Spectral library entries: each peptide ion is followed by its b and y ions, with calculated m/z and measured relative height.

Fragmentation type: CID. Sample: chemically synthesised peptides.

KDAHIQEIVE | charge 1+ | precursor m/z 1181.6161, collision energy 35
452.2252	20	b4
565.3093	130	b5
693.3679	70	b6
822.4105	180	b7
867.4570	40	y7
935.4945	649	b8
938.4942	160	y8
1034.5629	999	b9
1053.5211	60	y9

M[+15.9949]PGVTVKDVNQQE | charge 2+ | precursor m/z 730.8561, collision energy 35
245.0954	90	b2
276.1190	160	y2
302.1169	60	b3
401.1853	290	b4
404.1776	70	y3
472.2495	20	b9++
502.2330	130	b5
518.2205	190	y4
529.2710	20	b10++
530.7671	210	y9++
593.3002	120	b11++
601.3014	450	b6
608.8120	80	y11++
617.2889	110	y5
657.3295	999	b12++
844.4233	100	b8
860.4108	400	y7
943.4918	420	b9
959.4792	280	y8
1057.5347	250	b10
1060.5270	849	y9
1159.5953	110	y10
1185.5933	420	b11
1216.6168	200	y11
1313.6519	30	b12

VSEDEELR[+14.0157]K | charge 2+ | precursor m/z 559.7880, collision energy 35
187.1077	60	b2
316.1503	10	b3
317.2296	60	y2
344.7030	30	y5++
402.2165	100	y6++
430.3136	200	y3
431.1772	210	b4
466.7378	430	y7++
486.7353	20	b8++
510.2538	999	y8++
688.3988	330	y5
689.2625	70	b6
802.3465	10	b7
803.4258	280	y6
932.4683	220	y7
972.4633	120	b8
1019.5004	80	y8

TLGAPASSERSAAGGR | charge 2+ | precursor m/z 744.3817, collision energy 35
215.1390	20	b2
272.1605	184	b3
289.1619	41	y3
343.1976	82	b4
360.1990	61	y4
431.2361	102	y5
445.7256	20	y9++
489.2416	82	y10++
511.2875	20	b6
518.2681	367	y6
524.7601	20	y11++
564.7858	530	b12++
573.2865	489	y12++
598.3195	20	b7
600.3044	102	b13++
608.8051	163	y13++
628.8151	122	b14++
637.3158	469	y14++
657.3259	122	b15++
674.3693	306	y7
685.3515	41	b8
693.8578	204	y15++
803.4119	20	y8
814.3941	61	b9
890.4438	41	y9
970.4952	143	b10
977.4759	20	y10
1057.5272	61	b11
1128.5643	999	b12
1145.5658	122	y12
1199.6014	102	b13
1256.6229	204	b14
1273.6244	41	y14
1313.6444	184	b15

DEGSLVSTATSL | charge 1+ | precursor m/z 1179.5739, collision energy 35
492.2664	18	y5
502.2144	35	b5
579.2985	263	y6
601.2828	368	b6
678.3668	193	y7
688.3148	298	b7
789.3625	263	b8
791.4509	105	y8
860.3996	999	b9
878.4829	53	y9
935.5044	140	y10
961.4473	964	b10
1048.4794	876	b11

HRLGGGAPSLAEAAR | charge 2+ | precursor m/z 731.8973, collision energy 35
246.1561	10	y2
294.1673	150	b2
317.1932	220	y3
325.1801	20	b7++
373.7065	40	b8++
407.2514	20	b3
417.2225	50	b9++
446.2358	20	y4
464.2728	60	b4
471.7538	10	y10++
473.7645	90	b10++
500.2645	40	y11++
509.2831	160	b11++
517.2729	50	y5
521.2943	30	b5
528.7753	20	y12++
573.8044	150	b12++
578.3157	30	b6
585.3173	50	y13++
609.3229	230	b13++
630.3569	60	y6
644.8415	140	b14++
649.3528	190	b7
663.3679	240	y14++
717.3890	80	y7
746.4056	10	b8
814.4418	300	y8
833.4377	30	b9
885.4789	60	y9
942.5003	80	y10
946.5217	100	b10
999.5218	110	y11
1017.5588	120	b11
1056.5432	450	y12
1146.6014	440	b12
1169.6273	999	y13
1217.6385	60	b13
1288.6757	260	b14

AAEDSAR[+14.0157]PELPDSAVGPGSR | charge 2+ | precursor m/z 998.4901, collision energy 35
387.1510	10	b4
416.2252	20	y4
473.2467	50	y5
474.1831	10	b5
545.2202	40	b6
572.3151	10	y6
592.7990	20	y12++
641.3253	30	y13++
643.3522	40	y7
677.3177	20	b13++
712.8362	70	b14++
715.3369	70	b7
726.3837	20	y14++
730.3842	999	y8
761.9023	30	y15++
790.8812	20	b16++
805.4183	739	y16++
812.3897	20	b8
845.4112	10	y9
862.9318	230	y17++
927.4531	10	y18++
941.4323	230	b9
942.4639	170	y10
962.9716	30	y19++
1054.5164	60	b10
1055.5480	290	y11
1184.5906	30	y12
1266.5961	969	b12
1281.6433	529	y13
1353.6281	10	b13
1424.6652	30	b14
1523.7336	80	b15
1580.7551	60	b16